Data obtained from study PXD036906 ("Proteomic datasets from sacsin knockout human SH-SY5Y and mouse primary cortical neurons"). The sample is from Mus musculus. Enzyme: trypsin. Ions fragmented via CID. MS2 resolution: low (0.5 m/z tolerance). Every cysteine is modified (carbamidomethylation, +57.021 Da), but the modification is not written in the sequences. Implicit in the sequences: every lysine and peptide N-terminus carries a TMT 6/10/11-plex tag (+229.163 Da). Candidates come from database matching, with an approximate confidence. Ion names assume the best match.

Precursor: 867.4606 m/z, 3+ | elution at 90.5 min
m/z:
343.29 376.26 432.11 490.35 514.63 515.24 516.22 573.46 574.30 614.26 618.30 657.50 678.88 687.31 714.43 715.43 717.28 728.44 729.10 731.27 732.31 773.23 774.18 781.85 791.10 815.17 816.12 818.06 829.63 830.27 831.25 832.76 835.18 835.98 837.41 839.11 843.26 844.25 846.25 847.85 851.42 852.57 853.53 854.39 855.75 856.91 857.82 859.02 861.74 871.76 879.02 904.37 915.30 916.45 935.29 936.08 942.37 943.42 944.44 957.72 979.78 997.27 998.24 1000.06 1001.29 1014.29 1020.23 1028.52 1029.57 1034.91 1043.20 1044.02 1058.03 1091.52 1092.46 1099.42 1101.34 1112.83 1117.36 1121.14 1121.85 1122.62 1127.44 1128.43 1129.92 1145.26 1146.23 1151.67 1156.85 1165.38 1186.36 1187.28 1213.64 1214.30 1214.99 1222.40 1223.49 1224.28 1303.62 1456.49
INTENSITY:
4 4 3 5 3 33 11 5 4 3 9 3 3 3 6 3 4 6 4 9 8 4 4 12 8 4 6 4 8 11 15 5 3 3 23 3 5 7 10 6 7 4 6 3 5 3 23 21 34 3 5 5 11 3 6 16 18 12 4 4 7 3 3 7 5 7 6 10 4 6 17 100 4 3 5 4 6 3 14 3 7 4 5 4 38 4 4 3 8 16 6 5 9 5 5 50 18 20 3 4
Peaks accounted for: y6 = 687.31; y9 = 942.37; y18++ = 1000.06; y19++ = 1044.02; y21++ = 1129.92; b1 = 343.29; b3 = 515.24; b5 = 731.27; b7 = 915.30; b8 = 1028.52; b13++ = 830.27; b20++ = 1165.38; b21++ = 1213.64; precursor-H2O+++ = 861.74; b3 iso1 = 516.22; b7 iso1 = 916.45; y9 iso1 = 943.42; b8 iso1 = 1029.57
Top hit: LGDSELALVCSQRPASLSQSPR (99%)
Modifications: only the fixed ones | Intensity explained: 37% | Cleavages seen: 10 of 21 | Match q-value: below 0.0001 | Organism: Mus musculus | Observed mass: 2599.360 Da